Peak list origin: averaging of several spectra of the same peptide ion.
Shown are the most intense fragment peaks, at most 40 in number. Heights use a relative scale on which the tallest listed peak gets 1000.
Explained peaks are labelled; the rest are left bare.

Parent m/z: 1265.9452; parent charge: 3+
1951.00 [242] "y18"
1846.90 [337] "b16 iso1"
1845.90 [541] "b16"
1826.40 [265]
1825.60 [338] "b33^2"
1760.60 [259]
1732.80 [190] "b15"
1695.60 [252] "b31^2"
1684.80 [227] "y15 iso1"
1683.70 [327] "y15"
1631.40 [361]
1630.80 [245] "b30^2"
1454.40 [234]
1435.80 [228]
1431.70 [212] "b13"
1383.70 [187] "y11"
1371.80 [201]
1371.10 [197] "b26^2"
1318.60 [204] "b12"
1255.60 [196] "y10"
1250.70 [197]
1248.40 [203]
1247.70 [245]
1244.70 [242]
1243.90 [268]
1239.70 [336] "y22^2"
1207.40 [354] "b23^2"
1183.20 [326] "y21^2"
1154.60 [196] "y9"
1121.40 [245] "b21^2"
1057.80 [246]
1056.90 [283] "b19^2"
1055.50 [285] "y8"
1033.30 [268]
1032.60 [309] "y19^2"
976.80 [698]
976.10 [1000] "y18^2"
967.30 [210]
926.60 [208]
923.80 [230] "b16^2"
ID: AEYSSSHFPNVVLWDLPGLGATAQTVENYIEEMK
Assignment confidence: 90%
Modified residues: none; Elemental formula: C171H255N41O55S; Calculated mass: 3794.8138 Da; Share of listed intensity explained: 63%; Bond coverage: 13 of 33

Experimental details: The sample was sourced from Rattus norvegicus. Method used for fragmentation: CID. Fragment m/z values are accurate only to about 0.5.